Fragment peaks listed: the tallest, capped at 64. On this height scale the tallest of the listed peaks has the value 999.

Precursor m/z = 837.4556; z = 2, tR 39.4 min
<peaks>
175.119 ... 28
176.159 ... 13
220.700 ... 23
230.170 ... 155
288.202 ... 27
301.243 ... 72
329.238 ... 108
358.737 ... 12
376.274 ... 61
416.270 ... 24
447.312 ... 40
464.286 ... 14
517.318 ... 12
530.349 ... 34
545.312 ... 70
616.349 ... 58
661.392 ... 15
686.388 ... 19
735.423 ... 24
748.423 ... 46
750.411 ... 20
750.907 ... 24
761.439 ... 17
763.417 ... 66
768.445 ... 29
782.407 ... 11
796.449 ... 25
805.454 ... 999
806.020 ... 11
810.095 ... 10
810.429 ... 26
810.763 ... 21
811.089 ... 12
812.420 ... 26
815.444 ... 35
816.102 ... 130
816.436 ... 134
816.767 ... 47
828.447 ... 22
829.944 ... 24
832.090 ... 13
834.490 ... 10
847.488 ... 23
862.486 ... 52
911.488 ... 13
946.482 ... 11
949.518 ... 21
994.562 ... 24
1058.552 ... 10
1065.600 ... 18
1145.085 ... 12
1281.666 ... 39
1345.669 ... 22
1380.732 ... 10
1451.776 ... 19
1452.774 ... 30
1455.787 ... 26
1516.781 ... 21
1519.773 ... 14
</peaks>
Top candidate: [+229.1629]-VSEAFVSMM[+15.9949]AK[+229.1629]
Est. probability: 0.50
Other candidates: [+229.1629]-VSEAFVSM[+15.9949]MAK[+229.1629] [0.45]
Too few site-determining ions to place the modification firmly.
Precursor neutral mass: 1672.897 Da
Assigned peaks, taking the likeliest candidate:
cleaved tag: 230.170
a1: 301.243
b1: 329.238
y1: 376.274
b2: 416.270
y2: 447.312
a3: 517.318
y3-CH4SO: 530.349
b3: 545.312
b4: 616.349
y4-CH4SO: 661.392
a5: 735.423
y5-CH4SO: 748.423
b5: 763.417
prec-CH4SO 2+: 805.454
y5: 812.420
prec-H2O 2+: 828.447
a6: 834.490
y6-CH4SO: 847.488
b6: 862.486
y6: 911.488
b7: 949.518
y7-CH4SO: 994.562
y7: 1058.552
y8-CH4SO: 1065.600
y10-CH4SO: 1281.666
y10: 1345.669

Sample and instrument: Species of origin: Oceanidesulfovibrio marinus. Conditions of this sample: run type: fraction series; strain: CS1; material: cells. The digestion used trypsin. Setup: Q Exactive Plus, HCD.